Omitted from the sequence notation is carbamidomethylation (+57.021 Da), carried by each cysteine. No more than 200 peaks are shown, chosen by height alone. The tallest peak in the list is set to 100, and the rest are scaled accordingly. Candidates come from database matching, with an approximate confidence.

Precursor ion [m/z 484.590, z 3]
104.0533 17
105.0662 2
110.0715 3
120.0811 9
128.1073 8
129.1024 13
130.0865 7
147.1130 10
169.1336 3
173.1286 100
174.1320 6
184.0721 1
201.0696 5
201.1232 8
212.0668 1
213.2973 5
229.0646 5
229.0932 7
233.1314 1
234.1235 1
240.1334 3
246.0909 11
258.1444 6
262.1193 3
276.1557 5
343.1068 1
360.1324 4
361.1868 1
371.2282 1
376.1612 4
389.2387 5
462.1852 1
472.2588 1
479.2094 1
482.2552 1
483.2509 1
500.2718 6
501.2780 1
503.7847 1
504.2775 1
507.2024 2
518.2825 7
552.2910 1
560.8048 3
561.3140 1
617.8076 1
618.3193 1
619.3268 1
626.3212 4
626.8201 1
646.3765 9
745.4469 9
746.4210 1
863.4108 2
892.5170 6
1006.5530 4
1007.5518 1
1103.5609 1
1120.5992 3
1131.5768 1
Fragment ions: no assignments
Interpretation: no reliable match
Neutral mass: 1450.748 Da

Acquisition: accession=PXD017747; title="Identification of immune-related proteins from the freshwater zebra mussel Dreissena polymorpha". Organism(s): Dreissena polymorpha. Digestion enzyme: trypsin. Mass spectrometer used: Q Exactive HF.